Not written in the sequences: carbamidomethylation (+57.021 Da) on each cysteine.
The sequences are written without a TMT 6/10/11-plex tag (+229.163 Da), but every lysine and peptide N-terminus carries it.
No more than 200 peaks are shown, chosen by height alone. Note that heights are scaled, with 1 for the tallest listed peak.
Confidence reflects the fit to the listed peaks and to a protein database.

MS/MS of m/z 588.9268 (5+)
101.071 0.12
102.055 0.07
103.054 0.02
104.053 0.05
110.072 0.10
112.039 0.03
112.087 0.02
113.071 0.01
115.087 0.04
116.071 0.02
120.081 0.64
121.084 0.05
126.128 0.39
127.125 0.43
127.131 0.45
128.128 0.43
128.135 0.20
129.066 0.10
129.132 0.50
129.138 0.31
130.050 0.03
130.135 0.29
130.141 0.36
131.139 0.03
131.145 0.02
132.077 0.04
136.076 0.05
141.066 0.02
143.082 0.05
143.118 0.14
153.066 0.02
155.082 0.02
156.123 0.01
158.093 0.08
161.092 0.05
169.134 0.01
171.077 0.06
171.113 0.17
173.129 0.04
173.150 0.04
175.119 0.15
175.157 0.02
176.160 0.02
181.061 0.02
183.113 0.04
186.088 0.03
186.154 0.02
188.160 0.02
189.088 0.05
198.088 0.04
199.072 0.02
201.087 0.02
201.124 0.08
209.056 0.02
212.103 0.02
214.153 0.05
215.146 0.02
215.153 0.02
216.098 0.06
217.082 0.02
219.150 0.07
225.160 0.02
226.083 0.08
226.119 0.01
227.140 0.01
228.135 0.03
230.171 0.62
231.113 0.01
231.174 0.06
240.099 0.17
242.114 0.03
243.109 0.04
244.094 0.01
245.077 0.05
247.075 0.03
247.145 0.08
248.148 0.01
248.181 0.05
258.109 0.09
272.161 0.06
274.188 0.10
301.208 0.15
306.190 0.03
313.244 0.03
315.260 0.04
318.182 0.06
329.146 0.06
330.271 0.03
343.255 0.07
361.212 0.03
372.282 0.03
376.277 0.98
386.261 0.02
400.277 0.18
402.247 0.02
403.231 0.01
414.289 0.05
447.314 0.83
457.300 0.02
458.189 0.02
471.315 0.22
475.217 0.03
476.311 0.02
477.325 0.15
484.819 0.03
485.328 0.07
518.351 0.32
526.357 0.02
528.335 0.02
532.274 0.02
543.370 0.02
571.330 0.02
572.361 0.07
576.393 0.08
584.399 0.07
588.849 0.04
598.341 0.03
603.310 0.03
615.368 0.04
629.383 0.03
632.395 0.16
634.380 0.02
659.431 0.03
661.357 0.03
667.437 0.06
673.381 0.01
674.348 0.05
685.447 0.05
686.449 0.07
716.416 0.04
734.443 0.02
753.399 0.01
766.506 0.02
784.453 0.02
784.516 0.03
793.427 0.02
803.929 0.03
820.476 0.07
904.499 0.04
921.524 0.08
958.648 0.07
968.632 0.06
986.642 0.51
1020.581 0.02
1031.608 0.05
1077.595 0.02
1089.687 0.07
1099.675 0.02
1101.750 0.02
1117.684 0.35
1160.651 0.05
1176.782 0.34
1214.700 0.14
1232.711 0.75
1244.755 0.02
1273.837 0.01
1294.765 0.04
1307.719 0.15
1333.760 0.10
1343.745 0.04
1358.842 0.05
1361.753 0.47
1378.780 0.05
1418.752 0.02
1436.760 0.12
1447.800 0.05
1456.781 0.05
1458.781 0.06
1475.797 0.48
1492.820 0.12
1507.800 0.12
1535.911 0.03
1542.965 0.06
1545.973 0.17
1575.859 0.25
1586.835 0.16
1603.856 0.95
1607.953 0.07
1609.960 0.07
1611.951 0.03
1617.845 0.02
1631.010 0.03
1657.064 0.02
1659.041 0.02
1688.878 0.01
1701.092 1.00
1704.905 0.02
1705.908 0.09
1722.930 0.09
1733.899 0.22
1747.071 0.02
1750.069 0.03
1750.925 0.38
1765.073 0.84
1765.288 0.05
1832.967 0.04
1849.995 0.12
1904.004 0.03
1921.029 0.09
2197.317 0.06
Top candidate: AVATGKMDENQFVAVTSTNAAK
Reliability: confident
Other possibilities: -
Mods: only the fixed ones; Chemical formula: C119[13C]12H217N30[15N]3O40S; Calculated monoisotopic mass: 2939.5995 Da; Share of listed intensity explained: 69%; Bonds covered: 20 of 21; Order taken from the database: S17-T18
Annotated peaks: y1 = 376.277, y2 = 447.314, y3 = 518.351, y4 = 632.395, y6 = 820.476, y7 = 921.524, b1 = 301.208, b2 = 400.277, b3 = 471.315, b4 = 572.361, b5 = 629.383, b6 = 986.642, b7 = 1117.684, b8 = 1232.711, b9 = 1361.753, b10 = 1475.797, b11 = 1603.856, b12 = 1750.925, b13 = 1849.995, b14 = 1921.029, y4-NH3 = 615.368, y5-NH3 = 716.416, y7-NH3 = 904.499, b6-H2O = 968.632, b6-H2O 2+ = 484.819, b7-H2O = 1099.675, b8-H2O = 1214.700, b9-H2O = 1343.745, b10-NH3 = 1458.781, b11-NH3 = 1586.835, b11-H2O 2+ = 793.427, b12-NH3 = 1733.899, b13-NH3 = 1832.967, b14-NH3 = 1904.004, a2 = 372.282, a6 = 958.648, a7 = 1089.687, a9 = 1333.760, a10 = 1447.800, a11 = 1575.859, a12 = 1722.930, int(AA-CO) = 115.087, int(AA) = 143.082, int(VA-CO) = 143.118, int(NA-CO) = 158.093, int(TS-CO) = 161.092, int(TS-H2O) = 171.077, int(VA) = 171.113, int(VT-CO) = 173.129, int(VT-H2O) = 183.113, int(NA) = 186.088, int(TS) = 189.088, int(TN-H2O) = 198.088, int(VT) = 201.124, int(TN) = 216.098, int(DE-CO) = 217.082, int(FV-CO) = 219.150, int(EN-H2O) = 226.083, int(NQ) = 243.109, int(EN) = 244.094, int(DE) = 245.077, int(MD) = 247.075, int(FV) = 247.145, int(VAT) = 272.161, int(FVA) = 318.182, int(GKMD) = 661.357, Imm-Q = 101.071, Imm-E = 102.055, Imm-M = 104.053, Imm-F = 120.081, whole tag = 230.171, tag reporter = 126.128, tag reporter = 127.125, tag reporter = 127.131, tag reporter = 128.128, tag reporter = 128.135, tag reporter = 129.132, tag reporter = 129.138, tag reporter = 130.135, tag reporter = 130.141, tag reporter = 131.139, tag reporter = 131.145, Imm-F isotope = 121.084, whole tag isotope = 231.174, int(FV) isotope = 248.148

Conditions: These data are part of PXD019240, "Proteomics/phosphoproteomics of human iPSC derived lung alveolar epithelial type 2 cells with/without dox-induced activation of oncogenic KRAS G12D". Sampled organism(s): Homo sapiens. Experimental condition: strain: iPSC line with NKX2-1 GFP and SFTPC tdTomato reporters; material: iPSC-derived alveolar epithelial type 2 cells; genotype: doxycycline-inducible KRAS G12D in AAVS1; extract: whole proteome; tmt mix: doxycycline vs vehicle. The proteins were cleaved with trypsin. Which instrument? Q Exactive HF-X. Fragments with a clear isotope pattern were recalculated as singly charged ions.